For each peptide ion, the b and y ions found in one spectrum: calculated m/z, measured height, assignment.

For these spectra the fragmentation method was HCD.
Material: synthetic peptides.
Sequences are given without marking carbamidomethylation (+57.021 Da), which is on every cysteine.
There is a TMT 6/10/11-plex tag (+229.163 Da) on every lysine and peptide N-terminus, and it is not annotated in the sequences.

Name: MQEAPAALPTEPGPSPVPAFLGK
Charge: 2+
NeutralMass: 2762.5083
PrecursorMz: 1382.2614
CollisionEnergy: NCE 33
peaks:
361.21   100 b1
376.28   120 y1
433.30   280 y2
489.27   130 b2
546.38   140 y3
618.31   450 b3
689.35   840 b4
693.45   130 y4
698.41   90 y12++
764.49   20 y5
786.40   50 b5
857.44   220 b6
861.54   880 y6
918.53   20 y16++
928.48   640 b7
1038.09   40 y19++
1041.56   1000 b8
1057.66   210 y8
1144.69   20 y9
1239.66   50 b10
1241.75   100 y10
1298.77   50 y11
1368.70   220 b11
1395.82   400 y12
1524.86   20 y13
1625.91   10 y14
1706.86   10 b15
1722.96   140 y15
1836.05   10 y16
$$$$

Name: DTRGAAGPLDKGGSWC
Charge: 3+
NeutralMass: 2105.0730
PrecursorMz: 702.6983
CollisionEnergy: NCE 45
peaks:
179.05   810 y1
301.68   150 b3++
330.19   90 b4++
345.20   1000 b1
365.13   120 y2
365.71   90 b5++
401.22   70 b6++
429.74   170 b7++
446.24   150 b2
478.26   160 b8++
534.80   50 b9++
592.32   370 b10++
602.35   50 b3
659.37   30 b4
730.40   40 b5
799.46   10 b12++
801.44   50 b6
858.46   80 b7
923.46   60 y6
955.52   30 b8
1038.49   20 y7
1068.60   20 b9
1183.63   130 b10
$$$$

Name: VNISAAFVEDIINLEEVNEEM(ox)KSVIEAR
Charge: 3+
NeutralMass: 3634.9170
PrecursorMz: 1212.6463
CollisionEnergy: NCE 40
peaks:
175.12   150 y1
246.16   310 y2
329.24   280 b1
375.20   70 y3
443.28   510 b2
488.28   60 y4
556.37   270 b3
587.35   70 y5
589.84   20 y8++
643.40   340 b4
654.36   10 y9++
674.38   110 y6
714.43   490 b5
785.47   1000 b6
825.44   10 y12++
932.54   750 b7
1031.61   300 b8
1160.65   120 b9
1275.68   660 b10
1388.76   110 b11
1501.85   30 b12
1550.80   10 y11
1615.89   20 b13
$$$$

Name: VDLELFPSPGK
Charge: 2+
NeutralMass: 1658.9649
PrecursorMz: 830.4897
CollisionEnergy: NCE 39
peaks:
329.24   220 b1
376.28   210 y1
433.30   60 y2
444.27   890 b2
530.35   1000 y3
557.35   220 b3
617.38   200 y4
686.39   930 b4
714.43   910 y5
799.48   540 b5
861.50   220 y6
946.54   270 b6
974.59   60 y7
1043.60   10 b7
1103.63   30 y8
1130.63   30 b8
1216.71   30 y9
1331.74   20 y10
$$$$

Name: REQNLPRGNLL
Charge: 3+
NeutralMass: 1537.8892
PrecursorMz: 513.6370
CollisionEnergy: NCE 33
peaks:
132.10   833 y1
245.19   167 y2
258.16   333 b2++
379.21   500 b4++
435.75   667 b5++
647.86   333 b9++
669.40   1000 y6
704.40   167 b10++
$$$$

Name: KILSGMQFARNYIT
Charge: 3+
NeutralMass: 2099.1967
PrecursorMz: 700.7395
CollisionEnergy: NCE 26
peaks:
120.07   333 y1
233.15   167 y2
294.22   250 b1++
350.76   333 b2++
407.30   1000 b3++
450.82   417 b4++
544.85   417 b6++
608.88   666 b7++
682.41   500 b8++
717.93   167 b9++
884.46   250 y7
934.53   417 b12++
991.08   250 b13++
1012.52   167 y8
1200.58   167 y10
1287.61   250 y11
$$$$

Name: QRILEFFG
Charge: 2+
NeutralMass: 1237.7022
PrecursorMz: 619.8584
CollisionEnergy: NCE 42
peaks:
223.11   440 y2
358.23   140 b1
370.18   40 y3
370.75   150 b4++
435.27   1000 b5++
508.81   200 b6++
514.33   120 b2
627.41   30 b3
740.50   70 b4
869.54   390 b5
881.49   50 y7
1016.61   70 b6
$$$$

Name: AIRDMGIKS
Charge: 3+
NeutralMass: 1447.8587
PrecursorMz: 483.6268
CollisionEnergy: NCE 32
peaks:
106.05   40 y1
285.70   150 b3++
301.21   70 b1
343.21   540 b4++
408.73   50 b5++
414.29   110 b2
437.24   40 b6++
463.31   1000 y2
493.79   90 b7++
574.84   90 y8++
576.39   150 y3
633.41   460 y4
764.45   340 y5
879.48   140 y6
986.57   60 b7
$$$$

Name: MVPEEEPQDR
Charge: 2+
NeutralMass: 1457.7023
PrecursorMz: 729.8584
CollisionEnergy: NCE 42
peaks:
175.12   590 y1
290.15   50 y2
361.21   1000 b1
418.20   10 y3
460.28   490 b2
515.26   520 y4
644.30   100 y5
686.37   80 b4
773.34   70 y6
815.42   80 b5
902.39   20 y7
944.46   60 b6
999.44   180 y8
1098.51   40 y9
1284.60   20 b9
$$$$

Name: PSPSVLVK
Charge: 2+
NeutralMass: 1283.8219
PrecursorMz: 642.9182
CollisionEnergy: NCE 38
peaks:
327.22   40 b1
376.28   1000 y1
414.26   730 b2
475.34   490 y2
511.31   30 b3
588.43   500 y3
598.34   260 b4
687.50   110 y4
697.41   420 b5
774.53   80 y5
810.49   350 b6
871.58   470 y6
909.56   200 b7
958.61   90 y7
$$$$

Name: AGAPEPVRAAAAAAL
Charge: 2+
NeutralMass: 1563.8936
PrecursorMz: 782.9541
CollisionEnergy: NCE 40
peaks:
132.10   130 y1
203.14   160 y2
274.18   10 y3
301.21   540 b1
358.23   870 b2
429.27   920 b3
504.30   170 b8++
526.32   60 b4
539.81   40 b9++
575.33   80 b10++
610.85   140 b11++
646.37   220 b12++
655.36   1000 b5
681.89   160 b13++
714.43   50 y8
717.41   60 b14++
752.41   30 b6
813.49   20 y9
851.48   110 b7
910.55   360 y10
1039.59   20 y11
1136.64   270 y12
1207.68   40 y13
1264.70   160 y14
1291.73   10 b12
$$$$

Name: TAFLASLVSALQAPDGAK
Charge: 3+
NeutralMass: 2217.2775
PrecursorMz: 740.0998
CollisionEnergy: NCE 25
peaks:
358.71   190 y5++
376.28   180 y1
394.23   60 y6++
447.31   30 y2
504.33   260 y3
549.32   50 b3
619.36   80 y4
662.41   50 b4
716.41   1000 y5
733.44   120 b5
$$$$

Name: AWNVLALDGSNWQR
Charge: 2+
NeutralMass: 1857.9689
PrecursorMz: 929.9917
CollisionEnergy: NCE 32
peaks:
175.12   170 y1
301.21   410 b1
303.18   30 y2
487.29   200 b2
489.26   40 y3
601.33   350 b3
603.30   30 y4
690.33   20 y5
700.40   370 b4
747.35   1000 y6
779.89   10 y13++
813.48   300 b5
862.38   130 y7
884.52   270 b6
975.46   130 y8
997.60   120 b7
1046.50   240 y9
1112.63   410 b8
1159.59   270 y10
1169.65   30 b9
1256.68   30 b10
1258.65   90 y11
1370.73   50 b11
1372.70   150 y12
1556.81   20 b12
1558.78   150 y13
1684.86   40 b13
$$$$